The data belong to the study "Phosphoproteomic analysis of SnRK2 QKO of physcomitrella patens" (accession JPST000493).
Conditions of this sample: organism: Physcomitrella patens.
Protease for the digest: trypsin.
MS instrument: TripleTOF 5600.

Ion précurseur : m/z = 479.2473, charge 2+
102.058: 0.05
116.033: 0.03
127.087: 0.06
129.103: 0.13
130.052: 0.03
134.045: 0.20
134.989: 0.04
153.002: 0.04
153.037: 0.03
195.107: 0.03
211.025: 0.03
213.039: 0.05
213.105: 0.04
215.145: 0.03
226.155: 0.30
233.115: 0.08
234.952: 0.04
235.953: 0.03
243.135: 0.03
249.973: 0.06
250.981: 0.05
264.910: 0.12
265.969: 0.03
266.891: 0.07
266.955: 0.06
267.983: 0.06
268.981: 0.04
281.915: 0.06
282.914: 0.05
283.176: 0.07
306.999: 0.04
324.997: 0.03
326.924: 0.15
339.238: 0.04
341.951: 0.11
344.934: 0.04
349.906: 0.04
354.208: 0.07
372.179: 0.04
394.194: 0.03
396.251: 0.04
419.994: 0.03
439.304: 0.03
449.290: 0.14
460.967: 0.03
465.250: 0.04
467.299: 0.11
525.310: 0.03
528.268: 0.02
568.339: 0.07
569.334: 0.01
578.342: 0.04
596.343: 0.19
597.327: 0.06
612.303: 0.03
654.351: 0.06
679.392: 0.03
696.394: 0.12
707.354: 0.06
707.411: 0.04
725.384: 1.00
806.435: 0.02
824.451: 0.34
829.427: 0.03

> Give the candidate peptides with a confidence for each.
1. AGPKIEEVD (0.99)

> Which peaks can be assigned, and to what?
116.033 = y1-H2O; 134.045 = y1; 226.155 = internal PK; 233.115 = y2; 243.135 = internal IE; 283.176 = internal GPK; 339.238 = internal PKI; 354.208 = b4; 372.179 = internal IEE; 439.304 = a5; 449.290 = b5-H2O; 467.299 = b5; 596.343 = b6; 597.327 = internal PKIEE; 696.394 = internal PKIEEV; 725.384 = b7; 806.435 = b8-H2O; 824.451 = b8; 829.427 = y7

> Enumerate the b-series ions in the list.
b4, b5, b6, b7 and b8.

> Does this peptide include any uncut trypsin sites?
It contains 1, located after K4.